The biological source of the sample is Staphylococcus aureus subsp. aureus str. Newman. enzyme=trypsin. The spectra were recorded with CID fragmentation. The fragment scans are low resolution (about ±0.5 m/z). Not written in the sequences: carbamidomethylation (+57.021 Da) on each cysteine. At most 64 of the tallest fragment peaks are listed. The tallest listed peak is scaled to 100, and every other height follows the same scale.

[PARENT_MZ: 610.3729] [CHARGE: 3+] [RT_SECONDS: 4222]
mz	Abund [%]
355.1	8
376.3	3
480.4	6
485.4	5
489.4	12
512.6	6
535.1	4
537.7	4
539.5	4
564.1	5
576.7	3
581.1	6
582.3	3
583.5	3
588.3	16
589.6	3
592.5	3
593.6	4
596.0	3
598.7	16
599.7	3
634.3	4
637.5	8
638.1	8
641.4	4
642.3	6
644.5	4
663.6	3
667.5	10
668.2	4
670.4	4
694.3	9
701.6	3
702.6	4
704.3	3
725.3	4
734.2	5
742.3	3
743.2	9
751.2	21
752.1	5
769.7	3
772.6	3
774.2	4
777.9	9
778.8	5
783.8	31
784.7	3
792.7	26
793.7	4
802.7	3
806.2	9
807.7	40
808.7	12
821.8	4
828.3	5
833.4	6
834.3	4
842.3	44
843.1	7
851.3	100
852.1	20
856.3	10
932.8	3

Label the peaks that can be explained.
644.5 y6, 637.5 y11++, 694.3 y12++ +L, 751.2 y13++ +N, 807.7 y14++ +L, 851.3 y15++ +S, 743.2 b13++, 792.7 b14++ +V, 842.3 b15++ +V

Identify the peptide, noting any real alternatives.
KSLNLFVNIRPTTVVK (near certain)

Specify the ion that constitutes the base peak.
m/z 851.3 is labelled y15++, which refers to the last 15 residues (SLNLFVNIRPTTVVK), charge 2+.

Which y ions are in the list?
y6, y11, y12, y13, y14 and y15.

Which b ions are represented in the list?
b13, b14 and b15.